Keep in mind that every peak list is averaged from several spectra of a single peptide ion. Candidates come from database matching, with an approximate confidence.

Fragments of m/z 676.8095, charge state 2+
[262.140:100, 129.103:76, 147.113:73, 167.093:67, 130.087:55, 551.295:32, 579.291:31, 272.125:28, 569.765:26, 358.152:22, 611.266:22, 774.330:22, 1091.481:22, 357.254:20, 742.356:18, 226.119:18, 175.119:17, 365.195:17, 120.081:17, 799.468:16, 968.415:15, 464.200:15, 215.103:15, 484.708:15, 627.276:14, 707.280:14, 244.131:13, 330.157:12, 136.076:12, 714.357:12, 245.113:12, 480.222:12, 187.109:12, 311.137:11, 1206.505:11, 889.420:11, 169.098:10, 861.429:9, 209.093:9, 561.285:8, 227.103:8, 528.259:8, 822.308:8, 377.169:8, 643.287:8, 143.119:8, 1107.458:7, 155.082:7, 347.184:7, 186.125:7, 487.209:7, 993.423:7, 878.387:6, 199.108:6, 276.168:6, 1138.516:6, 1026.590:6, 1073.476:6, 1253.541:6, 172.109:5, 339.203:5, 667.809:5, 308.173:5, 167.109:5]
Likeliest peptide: VDGLH(cam)YFSDDK
Reliability: 99%
Molecular formula: C60H85N15O21
Matched intensity: 74%
Bond coverage: 10 of 10
Peak labels: 147.11 = y1; 262.14 = y2; 377.17 = y3; 464.20 = y4; 611.27 = y5; 774.33 = y6; 968.42 = y7; 484.71 = y7 2+; 1138.52 = y9; 569.77 = y9 2+; 1253.54 = y10; 627.28 = y10 2+; 215.10 = b2; 272.13 = b3; 579.29 = b5; 742.36 = b6; 889.42 = b7; 1091.48 = b9; 1206.51 = b10; 129.10 = y1-H2O; 130.09 = y1-NH3; 245.11 = y2-NH3; 561.29 = b5-H2O; 1073.48 = b9-H2O; 187.11 = a2; 244.13 = a3; 551.30 = a5; 714.36 = a6; 861.43 = a7; 667.81 = parent-H2O 2+; 308.17 = internal LH(cam); 311.14 = internal YF; 330.16 = internal H(cam)Y-CO; 358.15 = internal H(cam)Y; 365.20 = internal GLH(cam); 480.22 = internal DGLH(cam); 528.26 = internal GLH(cam)Y; 120.08 = immonium F; 136.08 = immonium Y

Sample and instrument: The sample material stems from Escherichia coli. Fragmentation | HCD.